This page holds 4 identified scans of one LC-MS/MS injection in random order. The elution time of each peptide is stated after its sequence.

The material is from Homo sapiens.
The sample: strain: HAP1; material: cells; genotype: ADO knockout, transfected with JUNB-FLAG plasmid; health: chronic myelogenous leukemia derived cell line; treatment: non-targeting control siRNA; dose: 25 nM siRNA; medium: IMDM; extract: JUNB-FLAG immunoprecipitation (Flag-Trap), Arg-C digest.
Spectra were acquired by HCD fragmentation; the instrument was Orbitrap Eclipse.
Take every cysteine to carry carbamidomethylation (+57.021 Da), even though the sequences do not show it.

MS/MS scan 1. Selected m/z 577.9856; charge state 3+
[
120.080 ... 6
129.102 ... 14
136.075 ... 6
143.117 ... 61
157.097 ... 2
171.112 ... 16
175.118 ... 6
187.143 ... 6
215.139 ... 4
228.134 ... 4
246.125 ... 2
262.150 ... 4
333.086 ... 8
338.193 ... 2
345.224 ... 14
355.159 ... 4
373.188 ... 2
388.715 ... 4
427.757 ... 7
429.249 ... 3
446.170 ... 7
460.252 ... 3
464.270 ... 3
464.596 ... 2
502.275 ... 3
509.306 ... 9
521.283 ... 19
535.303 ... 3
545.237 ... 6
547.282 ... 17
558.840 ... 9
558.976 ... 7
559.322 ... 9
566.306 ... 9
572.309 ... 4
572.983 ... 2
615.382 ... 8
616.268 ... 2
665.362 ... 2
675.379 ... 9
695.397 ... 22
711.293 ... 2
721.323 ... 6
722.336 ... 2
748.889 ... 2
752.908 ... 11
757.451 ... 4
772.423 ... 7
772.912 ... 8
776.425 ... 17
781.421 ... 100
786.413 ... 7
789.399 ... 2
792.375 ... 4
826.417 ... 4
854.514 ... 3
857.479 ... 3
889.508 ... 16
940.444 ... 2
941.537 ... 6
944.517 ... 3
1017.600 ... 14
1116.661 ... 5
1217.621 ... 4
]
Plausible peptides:
#1 GLGDCLVKITKSDGIR | 0.99
Ions assigned:
- a2, 143.117
- b2, 171.112
- y1, 175.118
- int. IT-CO, 187.143
- int. IT, 215.139
- b3, 228.134
- int. GDC, 333.086
- y6^2, 338.193
- y3, 345.224
- int. CLV, 373.188
- y7^2, 388.715
- int. LGDC, 446.170
- y4, 460.252
- y13^3, 502.275
- y9^2, 509.306
- y14^3, 521.283
- y5, 547.282
- y10^2, 558.840
- y15^3, 558.976
- parent-NH3^3, 572.309
- y11^2, 615.382
- y6, 675.379
- y12^2, 695.397
- y13^2, 752.908
- y14-H2O^2, 772.423
- y14-NH3^2, 772.912
- y7, 776.425
- y14^2, 781.421
- b8-NH3, 826.417
- y8, 889.508
- y9, 1017.600
- y10, 1116.661
Elution time: 46.1 minutes

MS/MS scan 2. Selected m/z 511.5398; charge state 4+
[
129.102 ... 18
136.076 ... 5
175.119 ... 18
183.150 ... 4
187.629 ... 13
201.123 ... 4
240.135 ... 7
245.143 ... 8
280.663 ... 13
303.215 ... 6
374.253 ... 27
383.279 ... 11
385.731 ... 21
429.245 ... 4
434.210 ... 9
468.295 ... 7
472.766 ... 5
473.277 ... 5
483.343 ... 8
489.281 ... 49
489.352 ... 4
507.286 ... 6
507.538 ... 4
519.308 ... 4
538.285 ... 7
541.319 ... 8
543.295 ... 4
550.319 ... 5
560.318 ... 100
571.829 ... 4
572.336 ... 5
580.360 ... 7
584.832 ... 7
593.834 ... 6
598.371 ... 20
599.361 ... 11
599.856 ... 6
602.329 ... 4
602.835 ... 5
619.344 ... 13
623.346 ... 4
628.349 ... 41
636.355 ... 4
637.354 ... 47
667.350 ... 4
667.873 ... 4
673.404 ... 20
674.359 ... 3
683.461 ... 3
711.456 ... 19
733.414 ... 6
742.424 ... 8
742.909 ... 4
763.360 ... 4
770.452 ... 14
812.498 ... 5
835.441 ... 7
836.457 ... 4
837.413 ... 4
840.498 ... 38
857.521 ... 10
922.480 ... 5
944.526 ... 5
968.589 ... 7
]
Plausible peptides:
#1 RILQSLEKMSSPLADAKR | 0.99
Ions assigned:
- y1, 175.119
- y3^2, 187.629
- int. SL, 201.123
- y4^2, 245.143
- y5^2, 280.663
- y2, 303.215
- y3, 374.253
- b3, 383.279
- y7^2, 385.731
- y8^2, 429.245
- int. KMSS, 434.210
- y9^2, 472.766
- y4, 489.281
- parent-NH3^4, 507.286
- parent-NH3^4 M+1, 507.538
- y10^2, 538.285
- b9-H2O^2, 541.319
- y5-NH3, 543.295
- b9^2, 550.319
- y5, 560.318
- b5-H2O, 580.360
- b10-H2O^2, 584.832
- b10^2, 593.834
- b5, 598.371
- y11^2, 602.329
- y11^2 M+1, 602.835
- b11-H2O^2, 628.349
- b11^2, 637.354
- y6, 673.404
- a6, 683.461
- b6, 711.456
- b13-H2O^2, 733.414
- b13^2, 742.424
- y7, 770.452
- a7, 812.498
- b7, 840.498
- y9, 944.526
- b8, 968.589
Elution time: 37.9 minutes

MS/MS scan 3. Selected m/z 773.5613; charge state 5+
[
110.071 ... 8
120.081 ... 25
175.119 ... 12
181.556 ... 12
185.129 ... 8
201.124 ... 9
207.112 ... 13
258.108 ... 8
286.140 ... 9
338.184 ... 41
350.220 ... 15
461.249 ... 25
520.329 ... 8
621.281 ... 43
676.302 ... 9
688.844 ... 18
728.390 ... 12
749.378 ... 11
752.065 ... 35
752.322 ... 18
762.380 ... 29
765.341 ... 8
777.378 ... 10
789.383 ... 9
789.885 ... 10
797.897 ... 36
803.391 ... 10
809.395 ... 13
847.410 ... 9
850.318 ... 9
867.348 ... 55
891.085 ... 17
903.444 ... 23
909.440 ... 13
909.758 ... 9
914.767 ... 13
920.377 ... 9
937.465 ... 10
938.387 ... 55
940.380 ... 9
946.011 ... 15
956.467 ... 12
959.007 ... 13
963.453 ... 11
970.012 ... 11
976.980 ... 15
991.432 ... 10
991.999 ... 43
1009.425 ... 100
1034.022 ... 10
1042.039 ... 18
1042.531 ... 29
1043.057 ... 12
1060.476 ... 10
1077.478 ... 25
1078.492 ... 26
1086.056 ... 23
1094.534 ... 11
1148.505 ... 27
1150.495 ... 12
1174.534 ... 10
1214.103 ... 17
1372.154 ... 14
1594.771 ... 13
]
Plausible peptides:
#1 VLHAVKYYCQNFAPNFKESEMNAIAADMCTNAR | 0.99
Ions assigned:
- imm H, 110.071
- imm F, 120.081
- y1, 175.119
- int. AI, 185.129
- int. AAD, 258.108
- b3, 350.220
- y4, 461.249
- b5, 520.329
- y5, 621.281
- b11^2, 688.844
- y6, 752.322
- b12^2, 762.380
- b13-NH3^2, 789.383
- b13-NH3^2 M+1, 789.885
- b13^2, 797.897
- b20^3, 809.395
- y7-NH3, 850.318
- y7, 867.348
- b22^3, 891.085
- b15^2, 903.444
- b23^3, 914.767
- y8-H2O, 920.377
- y8, 938.387
- b16^2, 976.980
- y9, 1009.425
Elution time: 54.9 minutes

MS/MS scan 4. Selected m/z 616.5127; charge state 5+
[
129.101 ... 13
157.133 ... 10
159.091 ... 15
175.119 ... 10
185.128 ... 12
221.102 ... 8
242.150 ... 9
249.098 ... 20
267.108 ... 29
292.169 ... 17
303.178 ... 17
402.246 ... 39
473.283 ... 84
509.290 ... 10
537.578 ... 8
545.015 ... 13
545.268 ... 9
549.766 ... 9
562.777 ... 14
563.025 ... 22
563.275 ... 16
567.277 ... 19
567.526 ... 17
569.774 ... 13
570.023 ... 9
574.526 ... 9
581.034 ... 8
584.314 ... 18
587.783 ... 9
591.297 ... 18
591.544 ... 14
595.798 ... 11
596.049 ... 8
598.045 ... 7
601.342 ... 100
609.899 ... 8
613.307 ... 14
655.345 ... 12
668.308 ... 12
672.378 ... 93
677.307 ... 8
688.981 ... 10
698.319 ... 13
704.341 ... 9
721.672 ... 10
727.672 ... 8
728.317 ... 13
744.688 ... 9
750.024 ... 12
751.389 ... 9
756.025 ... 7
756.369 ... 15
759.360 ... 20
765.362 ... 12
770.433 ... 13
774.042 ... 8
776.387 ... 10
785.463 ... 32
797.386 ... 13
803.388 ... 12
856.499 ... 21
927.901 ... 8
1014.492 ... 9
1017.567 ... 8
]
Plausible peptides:
#1 EHGAFDAVKCTHWAEGGKGALALAQAVQR | 0.99
Ions assigned:
- int. AL-CO, 157.133
- imm W, 159.091
- y1, 175.119
- int. AL, 185.128
- int. GAL, 242.150
- b2-H2O, 249.098
- b2, 267.108
- y2, 303.178
- y3, 402.246
- y4, 473.283
- b14^3, 537.578
- y5-NH3, 584.314
- y5, 601.342
- y6, 672.378
- b12^2, 677.307
- y21^3, 751.389
- b22^3, 765.362
- y16^2, 770.433
- y7, 785.463
- y8, 856.499
Elution time: 47.9 minutes